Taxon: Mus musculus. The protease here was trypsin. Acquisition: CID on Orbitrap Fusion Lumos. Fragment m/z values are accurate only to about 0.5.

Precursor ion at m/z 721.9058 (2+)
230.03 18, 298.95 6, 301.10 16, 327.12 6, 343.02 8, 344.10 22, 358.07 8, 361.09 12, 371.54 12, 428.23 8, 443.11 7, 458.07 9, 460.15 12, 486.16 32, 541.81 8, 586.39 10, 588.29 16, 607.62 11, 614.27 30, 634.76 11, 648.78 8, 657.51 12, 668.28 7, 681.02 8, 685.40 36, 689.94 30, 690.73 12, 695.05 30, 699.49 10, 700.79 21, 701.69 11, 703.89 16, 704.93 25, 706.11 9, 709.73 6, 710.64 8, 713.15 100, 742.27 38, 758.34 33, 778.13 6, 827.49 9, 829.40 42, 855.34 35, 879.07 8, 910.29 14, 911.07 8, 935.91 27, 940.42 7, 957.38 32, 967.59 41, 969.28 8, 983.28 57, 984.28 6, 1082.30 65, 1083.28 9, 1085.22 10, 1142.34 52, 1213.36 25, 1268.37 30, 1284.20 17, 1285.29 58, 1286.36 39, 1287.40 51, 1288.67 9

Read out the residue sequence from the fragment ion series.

The precursor ion at m/z 721.9058 carries charge 2+, so its neutral mass is 1441.797 Da.

Series: y; read from: C-terminus; start: water plus a proton (19.018):
y2 361.09: +342.07 = a gap that may be R + W (this step gives no order)
y3 460.15: +99.06 = V
y4 588.29: +128.14 = Q
y6 758.34: +170.05 = a gap that may be A + V, or G + L/I (this step gives no order)
y7 829.40: +71.06 = A
y8 957.38: +127.98 = Q
y9 1085.22: +127.84 = Q
y10 1142.34: +57.12 = G
How far from the last y ion to MH+? 300.46 = A with the terminal +229.16

b series read N-terminus first; origin at a proton (1.007):
b1 301.10: +300.09 = A with the terminal +229.16
b2 358.07: +56.97 = G
b3 486.16: +128.09 = Q
b4 614.27: +128.11 = Q
b5 685.40: +71.13 = A
b6 742.27: +56.87 = G
b7 855.34: +113.07 = L/I
b8 983.28: +127.94 = Q
b9 1082.30: +99.02 = V
b10 1268.37: +186.07 = W
Delta mass, final b ion to full peptide (MH+ minus water): 156.42 = R

Match: (+229.16)-AGQQAGLQVWR, calculated mass 1441.799 Da. The masses do not tell L from I, so that choice is not read from the ladders.

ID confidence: 99%
Peak identities: 713.15: prec-H2O++ | 1082.30: b9+ | 983.28: b8+ | 1142.34: y10+ | 829.40: y7+ | 742.27: b6+ | 685.40: b5+ | 855.34: b7+ | 758.34: y6+ | 486.16: b3+ | 957.38: y8+ | 1268.37: b10+ | 614.27: b4+ | 344.10: y2-NH3+ | 301.10: b1+ | 588.29: y4+ | 361.09: y2+ | 460.15: y3+ | 1085.22: y9+ | 458.07: a3+ | 1083.28: b9+ iso1 | 343.02: y2-H2O+ | 358.07: b2+ | 443.11: y3-NH3+ | 668.28: b5-NH3+ | 940.42: y8-NH3+ | 984.28: b8+ iso1